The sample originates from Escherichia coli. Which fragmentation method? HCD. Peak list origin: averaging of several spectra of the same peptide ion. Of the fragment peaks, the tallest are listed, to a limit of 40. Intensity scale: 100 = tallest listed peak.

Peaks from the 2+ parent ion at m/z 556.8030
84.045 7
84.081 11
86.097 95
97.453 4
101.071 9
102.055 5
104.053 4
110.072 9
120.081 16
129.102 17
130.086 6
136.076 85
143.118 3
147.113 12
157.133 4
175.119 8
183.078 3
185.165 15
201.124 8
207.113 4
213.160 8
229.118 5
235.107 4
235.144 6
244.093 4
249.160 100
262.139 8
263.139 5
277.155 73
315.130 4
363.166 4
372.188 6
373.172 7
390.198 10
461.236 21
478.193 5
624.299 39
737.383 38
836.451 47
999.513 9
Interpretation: LYVIYAQDK (99%)
Chemical formula: C53H81N11O15; Calculated monoisotopic mass: 1111.5914 Da; Intensity explained: 90%; Protein's organism: Escherichia coli; Residues the ladder does not order: none
Ion assignments: {"Imm-Q-NH3": 84.045, "Imm-K-NH3": 84.081, "Imm-L/I": 86.097, "Imm-Q": 101.071, "y1-H2O+": 129.102, "y1-NH3+": 130.086, "Imm-Y": 136.076, "y1+": 147.113, "VI-CO internal": 185.165, "YA-CO internal": 207.113, "VI internal": 213.160, "YA internal": 235.107, "YV-CO internal": 235.144, "QD internal": 244.093, "a2+": 249.160, "y2+": 262.139, "YV internal": 263.139, "b2+": 277.155, "AQD internal": 315.130, "YAQ internal": 363.166, "y3-H2O+": 372.188, "y3-NH3+": 373.172, "y3+": 390.198, "y4+": 461.236, "YAQD internal": 478.193, "y5+": 624.299, "y6+": 737.383, "y7+": 836.451, "y8+": 999.513}